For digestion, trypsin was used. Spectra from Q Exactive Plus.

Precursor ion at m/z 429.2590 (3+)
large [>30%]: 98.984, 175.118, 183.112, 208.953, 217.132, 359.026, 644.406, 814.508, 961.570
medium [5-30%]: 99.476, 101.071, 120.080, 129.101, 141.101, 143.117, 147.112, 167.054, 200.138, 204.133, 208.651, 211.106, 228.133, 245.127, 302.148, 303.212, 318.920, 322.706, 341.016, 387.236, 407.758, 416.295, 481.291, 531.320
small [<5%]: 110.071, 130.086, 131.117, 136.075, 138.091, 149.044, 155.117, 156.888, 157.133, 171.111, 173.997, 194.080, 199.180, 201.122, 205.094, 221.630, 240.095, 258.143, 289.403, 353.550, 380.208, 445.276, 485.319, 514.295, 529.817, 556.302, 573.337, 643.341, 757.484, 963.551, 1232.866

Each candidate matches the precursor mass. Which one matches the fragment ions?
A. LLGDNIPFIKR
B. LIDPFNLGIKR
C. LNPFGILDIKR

Answer: C, LNPFGILDIKR. Ion types: b and y; matched: 4 for A, 4 for B and 14 for C.

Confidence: 99%
Assigned peaks: 175.118 y1; 303.212 y2; 416.295 y3; 208.651 y3++; 531.320 y4; 644.406 y5; 322.706 y5++; 757.484 y6; 814.508 y7; 407.758 y7++; 961.570 y8; 481.291 y8++; 529.817 y9++; 353.550 y9+++; 228.133 b2; 514.295 y4-NH3; 211.106 b2-NH3; 200.138 a2; 302.148 internal PFG; 643.341 internal PFGILD; 120.080 Imm-F